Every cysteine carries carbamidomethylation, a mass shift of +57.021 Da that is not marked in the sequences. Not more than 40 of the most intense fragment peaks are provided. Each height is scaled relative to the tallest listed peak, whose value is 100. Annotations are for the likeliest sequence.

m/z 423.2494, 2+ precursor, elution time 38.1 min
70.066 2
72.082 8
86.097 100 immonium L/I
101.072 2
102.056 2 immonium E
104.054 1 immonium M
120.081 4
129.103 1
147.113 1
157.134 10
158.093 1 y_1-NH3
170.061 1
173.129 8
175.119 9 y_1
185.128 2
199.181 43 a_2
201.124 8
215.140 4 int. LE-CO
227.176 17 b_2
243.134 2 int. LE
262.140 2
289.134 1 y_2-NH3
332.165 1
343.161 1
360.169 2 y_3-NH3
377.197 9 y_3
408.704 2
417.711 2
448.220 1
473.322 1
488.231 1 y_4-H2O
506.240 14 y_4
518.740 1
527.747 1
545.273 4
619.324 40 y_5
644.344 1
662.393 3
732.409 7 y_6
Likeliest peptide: LLLEAMR
Conf.: 99%
Modified residues: none
Molecular formula: C37H68N10O10S
Calculated monoisotopic mass: 844.4841 Da
Error: +0.2 ppm
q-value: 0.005
Order not fixed by the main ion series: A5-M6

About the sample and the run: Organism(s): Photorhabdus laumondii. Peptides were produced with trypsin as the protease. Recorded on Q Exactive.